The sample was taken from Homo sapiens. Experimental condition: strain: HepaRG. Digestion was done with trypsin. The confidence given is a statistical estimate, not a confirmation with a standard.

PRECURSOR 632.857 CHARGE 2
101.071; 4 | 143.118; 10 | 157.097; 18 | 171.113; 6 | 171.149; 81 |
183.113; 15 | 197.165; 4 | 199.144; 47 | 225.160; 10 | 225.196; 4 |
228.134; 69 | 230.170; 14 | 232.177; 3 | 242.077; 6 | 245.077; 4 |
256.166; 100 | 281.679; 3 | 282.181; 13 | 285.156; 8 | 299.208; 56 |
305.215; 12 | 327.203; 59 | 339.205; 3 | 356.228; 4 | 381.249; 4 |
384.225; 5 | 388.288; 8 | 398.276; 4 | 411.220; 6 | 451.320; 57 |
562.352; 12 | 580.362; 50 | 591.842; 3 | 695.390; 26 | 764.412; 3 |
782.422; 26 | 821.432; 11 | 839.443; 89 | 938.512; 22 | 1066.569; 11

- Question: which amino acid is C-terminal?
  K, that is, lysine.

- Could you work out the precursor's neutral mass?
  Taking the proton mass 1.00728 off the m/z and then multiplying by 2 gives 1263.699 Da.

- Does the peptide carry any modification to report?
  Yes. Reportable: a TMTpro tag on K10.

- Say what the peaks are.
  451.320 -> y1+ +K(tmtpro) | 580.362 -> y2+ +E | 695.390 -> y3+ +D | 782.422 -> y4+ +S | 839.443 -> y5+ +G | 938.512 -> y6+ +V | 1066.569 -> y8+ +GA | 199.144 -> b2+ +VV | 256.166 -> b3+ +G | 327.203 -> b4+ +A | 562.352 -> y2-H2O+ | 764.412 -> y4-H2O+ | 821.432 -> y5-H2O+ | 411.220 -> y5-H2O++ | 171.149 -> a2+ | 299.208 -> a4+ | 143.118 -> internal-AV-CO | 157.097 -> internal-VG | 171.113 -> internal-AV | 228.134 -> internal-VGA | 245.077 -> internal-DE | 285.156 -> internal-GAVG | 305.215 -> tag ion

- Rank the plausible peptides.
  VVGAVGSDEK(tmtpro) (0.99)

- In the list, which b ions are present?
  b2, b3 and b4.

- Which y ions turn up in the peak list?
  y1, y2, y3, y4, y5, y6 and y8.

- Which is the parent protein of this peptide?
  Prostaglandin reductase 1 (PTGR1, Q14914), residues 169 to 178.